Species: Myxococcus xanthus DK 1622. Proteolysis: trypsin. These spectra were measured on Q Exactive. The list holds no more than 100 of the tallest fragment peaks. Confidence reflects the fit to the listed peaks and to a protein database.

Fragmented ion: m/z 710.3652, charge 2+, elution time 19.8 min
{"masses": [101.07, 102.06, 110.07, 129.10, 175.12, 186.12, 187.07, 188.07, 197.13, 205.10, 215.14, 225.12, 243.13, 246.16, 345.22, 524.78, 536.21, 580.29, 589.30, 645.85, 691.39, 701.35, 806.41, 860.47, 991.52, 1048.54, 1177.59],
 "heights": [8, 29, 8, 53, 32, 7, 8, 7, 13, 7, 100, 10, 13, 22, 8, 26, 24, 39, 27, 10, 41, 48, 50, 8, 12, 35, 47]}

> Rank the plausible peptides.
EIEGGKDFAQVAR
Probability correct: 99%
Not ruled out: none

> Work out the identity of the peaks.
y1 at 175.12 | y2 at 246.16 | y3 at 345.22 | y6 at 691.39 | y7 at 806.41 | y9 at 991.52 | y10 at 1048.54 | y10^2 at 524.78 | y11 at 1177.59 | y11^2 at 589.30 | y12^2 at 645.85 | b2 at 243.13 | y11-18^2 at 580.29 | b2-18 at 225.12 | a1 at 102.06 | a2 at 215.14 | p-18^2 at 701.35 | int. GK at 186.12 | int. EG at 187.07 | immonium Q at 101.07

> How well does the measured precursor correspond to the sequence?
Expected m/z 710.3650; deviation +0.3 ppm.

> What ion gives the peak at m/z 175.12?
At m/z 175.12: y1, corresponding to the last residue (R), charge 1+.